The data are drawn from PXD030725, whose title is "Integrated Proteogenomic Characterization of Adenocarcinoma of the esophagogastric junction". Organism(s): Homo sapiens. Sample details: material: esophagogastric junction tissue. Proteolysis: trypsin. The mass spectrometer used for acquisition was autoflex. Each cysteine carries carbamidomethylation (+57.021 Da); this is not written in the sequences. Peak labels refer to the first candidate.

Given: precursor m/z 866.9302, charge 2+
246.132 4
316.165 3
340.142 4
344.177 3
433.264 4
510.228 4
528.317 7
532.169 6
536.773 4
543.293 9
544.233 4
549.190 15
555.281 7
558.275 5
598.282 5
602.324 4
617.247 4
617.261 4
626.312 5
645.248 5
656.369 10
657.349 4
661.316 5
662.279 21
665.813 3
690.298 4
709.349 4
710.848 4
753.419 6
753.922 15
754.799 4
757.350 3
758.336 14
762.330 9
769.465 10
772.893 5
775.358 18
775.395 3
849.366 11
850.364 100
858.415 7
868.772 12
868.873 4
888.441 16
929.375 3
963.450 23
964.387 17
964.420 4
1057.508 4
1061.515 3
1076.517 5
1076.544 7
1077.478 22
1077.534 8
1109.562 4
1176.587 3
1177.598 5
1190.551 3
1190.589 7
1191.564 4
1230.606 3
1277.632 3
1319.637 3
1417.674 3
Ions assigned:
y6: 762.330
y7: 849.366
y8: 964.387
y9: 1077.478
y10: 1190.551
y12: 1417.674
y12^2: 709.349
b3: 316.165
b5: 543.293
b6: 656.369
b7: 769.465
y4-NH3: 544.233
precursor-NH3^2: 858.415
y10 iso1: 1191.564
Call: LMAVQLLDSSNQEER
Probability: 90%
PTMs: none | Molecular formula: C71H121N21O27S | Explained intensity: 22% | Backbone bonds with an ion: 6 of 14 | Taxon: Homo sapiens | Peptide ends: one end was not made by the enzyme | Order not shown by the fragments: L1-A3, V4-Q5, S10-R15